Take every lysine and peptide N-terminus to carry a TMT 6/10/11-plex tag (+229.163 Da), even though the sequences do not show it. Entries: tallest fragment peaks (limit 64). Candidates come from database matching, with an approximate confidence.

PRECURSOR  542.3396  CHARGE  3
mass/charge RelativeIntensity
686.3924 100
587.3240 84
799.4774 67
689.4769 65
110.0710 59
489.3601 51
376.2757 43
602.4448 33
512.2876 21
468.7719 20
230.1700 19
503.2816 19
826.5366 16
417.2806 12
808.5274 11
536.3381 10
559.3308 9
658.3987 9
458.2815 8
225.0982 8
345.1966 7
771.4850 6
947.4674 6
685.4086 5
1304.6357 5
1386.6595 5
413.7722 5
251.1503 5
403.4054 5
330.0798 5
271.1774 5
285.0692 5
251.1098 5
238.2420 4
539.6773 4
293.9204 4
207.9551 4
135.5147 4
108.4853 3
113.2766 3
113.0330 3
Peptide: DLEVLHSLLK
Confidence: 0.99
Runners-up: none found
Modified residues: only the fixed ones | Formula: C69[13C]8H131N15[15N]2O20 | Intensity explained: 89% | Neutral mass: 1623.997 Da | Stretches of unproven order: none
Fragment ions:
mz,ion
376.2757,y1
489.3601,y2
602.4448,y3
689.4769,y4
826.5366,y5
413.7722,y5++
345.1966,b1
458.2815,b2
587.3240,b3
686.3924,b4
799.4774,b5
468.7719,b6++
512.2876,b7++
808.5274,y5-H2O
503.2816,b7-H2O++
559.3308,a3
658.3987,a4
771.4850,a5
536.3381,parent-H2O+++
225.0982,int. HS
251.1503,int. LH
110.0710,Imm-H
230.1700,intact tag

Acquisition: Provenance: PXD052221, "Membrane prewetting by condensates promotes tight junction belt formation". The origin of the sample is Canis lupus familiaris. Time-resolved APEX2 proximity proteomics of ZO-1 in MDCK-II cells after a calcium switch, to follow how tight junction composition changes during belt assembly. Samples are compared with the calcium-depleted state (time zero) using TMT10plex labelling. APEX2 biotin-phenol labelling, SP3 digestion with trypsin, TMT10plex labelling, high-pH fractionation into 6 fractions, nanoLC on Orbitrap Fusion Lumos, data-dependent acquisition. The protease used was trypsin. For these measurements the instrument was Orbitrap Fusion Lumos.